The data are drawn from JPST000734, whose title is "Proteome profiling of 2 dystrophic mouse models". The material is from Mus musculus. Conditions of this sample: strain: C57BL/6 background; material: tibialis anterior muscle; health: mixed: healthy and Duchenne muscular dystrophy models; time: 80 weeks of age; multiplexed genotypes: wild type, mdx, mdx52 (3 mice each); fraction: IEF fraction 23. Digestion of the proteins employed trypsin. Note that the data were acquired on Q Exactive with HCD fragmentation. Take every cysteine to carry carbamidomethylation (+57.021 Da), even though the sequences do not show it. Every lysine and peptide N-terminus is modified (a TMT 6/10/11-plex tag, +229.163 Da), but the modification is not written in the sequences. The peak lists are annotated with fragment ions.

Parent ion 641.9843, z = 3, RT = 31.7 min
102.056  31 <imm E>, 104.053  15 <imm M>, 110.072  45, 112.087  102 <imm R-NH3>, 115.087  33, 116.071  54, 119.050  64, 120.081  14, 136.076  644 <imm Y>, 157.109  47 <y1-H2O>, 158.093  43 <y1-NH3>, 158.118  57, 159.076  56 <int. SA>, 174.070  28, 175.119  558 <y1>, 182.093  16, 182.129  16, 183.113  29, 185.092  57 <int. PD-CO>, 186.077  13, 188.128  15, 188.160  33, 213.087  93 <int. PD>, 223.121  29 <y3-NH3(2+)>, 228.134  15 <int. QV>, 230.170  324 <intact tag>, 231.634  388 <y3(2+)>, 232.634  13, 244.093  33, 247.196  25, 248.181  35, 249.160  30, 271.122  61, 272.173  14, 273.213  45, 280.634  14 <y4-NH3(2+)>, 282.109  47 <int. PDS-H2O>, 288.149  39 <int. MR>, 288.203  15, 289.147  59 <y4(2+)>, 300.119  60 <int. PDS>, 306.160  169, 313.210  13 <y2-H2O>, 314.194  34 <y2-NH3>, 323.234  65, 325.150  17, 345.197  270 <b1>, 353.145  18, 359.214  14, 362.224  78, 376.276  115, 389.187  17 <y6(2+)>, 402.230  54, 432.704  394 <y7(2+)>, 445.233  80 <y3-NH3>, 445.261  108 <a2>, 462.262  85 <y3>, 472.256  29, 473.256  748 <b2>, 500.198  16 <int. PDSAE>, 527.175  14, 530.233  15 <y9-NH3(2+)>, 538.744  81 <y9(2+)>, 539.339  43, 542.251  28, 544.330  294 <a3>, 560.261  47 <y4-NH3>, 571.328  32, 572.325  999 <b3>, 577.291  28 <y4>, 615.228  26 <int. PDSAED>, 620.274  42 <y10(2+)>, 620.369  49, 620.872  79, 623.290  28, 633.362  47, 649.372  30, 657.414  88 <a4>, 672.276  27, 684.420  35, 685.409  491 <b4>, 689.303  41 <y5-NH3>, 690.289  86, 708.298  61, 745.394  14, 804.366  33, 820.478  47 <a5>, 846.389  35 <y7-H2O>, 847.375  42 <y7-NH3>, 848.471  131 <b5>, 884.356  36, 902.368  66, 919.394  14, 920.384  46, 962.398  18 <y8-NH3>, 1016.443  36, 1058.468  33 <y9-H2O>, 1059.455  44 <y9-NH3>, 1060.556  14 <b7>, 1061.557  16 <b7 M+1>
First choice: DQVIYPDSAEDMRR [very high, 99%]
Elemental formula: C78[13C]4H131N22[15N]O28S | Monoisotopic mass: 1922.9359 Da | Backbone bonds with an ion: 10 of 13 | Protein: ATP-binding cassette sub-family D member 1 (Abcd1, P48410) | Position in protein: 555-568 | Species: Mus musculus | Measured neutral mass: 1922.931 Da